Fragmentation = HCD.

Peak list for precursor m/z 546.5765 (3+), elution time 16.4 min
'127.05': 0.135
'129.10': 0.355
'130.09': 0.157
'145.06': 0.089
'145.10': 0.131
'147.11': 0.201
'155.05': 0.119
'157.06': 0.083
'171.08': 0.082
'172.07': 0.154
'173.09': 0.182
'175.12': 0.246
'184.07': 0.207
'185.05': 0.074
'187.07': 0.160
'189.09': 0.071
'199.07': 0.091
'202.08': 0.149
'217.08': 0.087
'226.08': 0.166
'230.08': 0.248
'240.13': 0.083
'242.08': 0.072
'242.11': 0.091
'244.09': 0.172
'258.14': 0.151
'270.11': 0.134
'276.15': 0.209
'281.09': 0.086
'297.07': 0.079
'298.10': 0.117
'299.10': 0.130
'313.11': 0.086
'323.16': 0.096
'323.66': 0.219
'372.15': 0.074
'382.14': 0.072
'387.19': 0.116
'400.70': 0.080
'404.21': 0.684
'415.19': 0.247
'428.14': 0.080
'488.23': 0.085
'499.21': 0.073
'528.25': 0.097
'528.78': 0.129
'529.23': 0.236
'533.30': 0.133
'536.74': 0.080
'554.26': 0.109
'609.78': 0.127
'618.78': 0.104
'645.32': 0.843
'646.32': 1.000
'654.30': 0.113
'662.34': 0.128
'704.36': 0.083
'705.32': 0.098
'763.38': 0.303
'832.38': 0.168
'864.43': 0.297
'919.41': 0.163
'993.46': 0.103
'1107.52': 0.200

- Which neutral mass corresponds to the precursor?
  1636.708 Da, obtained as 3 × (m/z − 1.00728).

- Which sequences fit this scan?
  NDTAENETTEKEEK (high, 99%)

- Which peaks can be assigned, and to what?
  y1 = 147.11, y2 = 276.15, y4 = 533.30, y5 = 662.34, y6 = 763.38, y7 = 864.43, y8 = 993.46, y9 = 1107.52, y9++ = 554.26, y10++ = 618.78, y11++ = 654.30, b2 = 230.08, y1-H2O = 129.10, y1-NH3 = 130.09, y2-H2O = 258.14, y3-H2O = 387.19, y8-H2O++ = 488.23, y10-H2O++ = 609.78, b3-H2O = 313.11, a2 = 202.08

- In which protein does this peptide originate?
  Caldesmon (CALD1, Q05682), residues 139 to 152.